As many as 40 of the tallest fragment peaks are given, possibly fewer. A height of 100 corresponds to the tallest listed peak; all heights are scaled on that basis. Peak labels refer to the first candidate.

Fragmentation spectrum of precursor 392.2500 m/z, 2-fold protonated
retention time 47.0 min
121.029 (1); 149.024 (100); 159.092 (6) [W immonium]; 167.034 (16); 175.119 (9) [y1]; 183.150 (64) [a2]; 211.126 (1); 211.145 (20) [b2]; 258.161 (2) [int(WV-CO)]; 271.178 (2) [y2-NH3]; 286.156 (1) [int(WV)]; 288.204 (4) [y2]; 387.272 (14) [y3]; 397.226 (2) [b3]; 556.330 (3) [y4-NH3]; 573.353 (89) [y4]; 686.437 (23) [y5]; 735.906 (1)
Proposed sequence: PLWVLR, confident, 99%
Molecular formula: C39H62N10O7
Precursor mass error: +6.6 ppm
Intensity explained: 67%
Cleavages seen: 5 of 5
From protein: Carboxypeptidase D (CPD, O75976)
Taxon: Homo sapiens
Order not fixed by the main ion series: none

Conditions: The sample is from Homo sapiens. The digestion used trypsin. Acquired with HCD fragmentation.